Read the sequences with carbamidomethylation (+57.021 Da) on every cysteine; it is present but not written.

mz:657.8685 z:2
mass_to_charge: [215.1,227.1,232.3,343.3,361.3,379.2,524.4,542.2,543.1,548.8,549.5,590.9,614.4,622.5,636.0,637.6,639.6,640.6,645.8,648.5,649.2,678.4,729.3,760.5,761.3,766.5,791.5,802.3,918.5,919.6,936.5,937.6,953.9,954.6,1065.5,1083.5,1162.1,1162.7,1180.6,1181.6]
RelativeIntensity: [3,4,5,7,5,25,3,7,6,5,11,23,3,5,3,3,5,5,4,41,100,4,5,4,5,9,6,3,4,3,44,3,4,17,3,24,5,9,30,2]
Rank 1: K[+6.0201]PEYLEGLPEK[+6.0201]
Posterior probability: 0.99
Elemental formula: C48[13C]12H95N13O19
Precursor mass error: -3.4 ppm
Matched intensity: 73%
Bonds covered: 8 of 10
Measured neutral mass: 1313.722 Da
Order not fixed by the main ion series: G7-L8, P9-E10
Annotated peaks: 379.2 is y3, 549.5 is y5, 678.4 is y6, 791.5 is y7, 954.6 is y8, 1083.5 is y9, 1180.6 is y10, 590.9 is y10++, 232.3 is b2, 524.4 is b4, 637.6 is b5, 766.5 is b6, 936.5 is b8, 1162.7 is b10, 1065.5 is y9-H2O, 215.1 is b2-NH3, 343.3 is b3-H2O, 918.5 is b8-H2O, 649.2 is p-H2O++, 1181.6 is y10 isotope

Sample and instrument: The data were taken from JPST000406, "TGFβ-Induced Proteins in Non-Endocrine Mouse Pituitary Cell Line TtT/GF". Biological source: Mus musculus. The sample: strain: TtT/GF; material: cultured cells; silac mix: vehicle (light) and TGFβ (heavy); fraction: fraction 5. Digested with trypsin. For these measurements the instrument was LTQ Orbitrap. Expect fragment mass errors of up to 0.5 m/z.